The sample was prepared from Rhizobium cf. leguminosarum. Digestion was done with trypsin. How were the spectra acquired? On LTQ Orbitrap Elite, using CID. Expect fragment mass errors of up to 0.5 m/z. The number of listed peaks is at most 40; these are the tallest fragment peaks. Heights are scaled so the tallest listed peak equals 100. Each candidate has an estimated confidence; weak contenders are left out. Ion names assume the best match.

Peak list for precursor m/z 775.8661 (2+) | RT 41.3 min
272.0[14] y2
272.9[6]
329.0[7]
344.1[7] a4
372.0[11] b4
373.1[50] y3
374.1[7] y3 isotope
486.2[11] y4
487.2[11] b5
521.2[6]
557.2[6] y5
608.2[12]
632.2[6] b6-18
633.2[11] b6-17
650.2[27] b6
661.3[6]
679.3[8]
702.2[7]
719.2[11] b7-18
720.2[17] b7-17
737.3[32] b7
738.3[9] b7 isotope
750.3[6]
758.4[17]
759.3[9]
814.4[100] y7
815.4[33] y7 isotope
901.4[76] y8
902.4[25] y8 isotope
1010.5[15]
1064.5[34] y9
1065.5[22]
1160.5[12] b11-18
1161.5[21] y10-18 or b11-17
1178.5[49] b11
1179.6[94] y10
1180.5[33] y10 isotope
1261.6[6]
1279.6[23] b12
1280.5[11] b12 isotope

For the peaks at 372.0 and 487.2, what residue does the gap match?
Gap 115.2: aspartate (D), residue mass 115.0.

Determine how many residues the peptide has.
Length: 14 residues.

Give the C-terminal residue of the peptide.
Arginine, written R.

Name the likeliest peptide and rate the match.
  ASNVDYSPC(+57.02)AITPR, probability 99%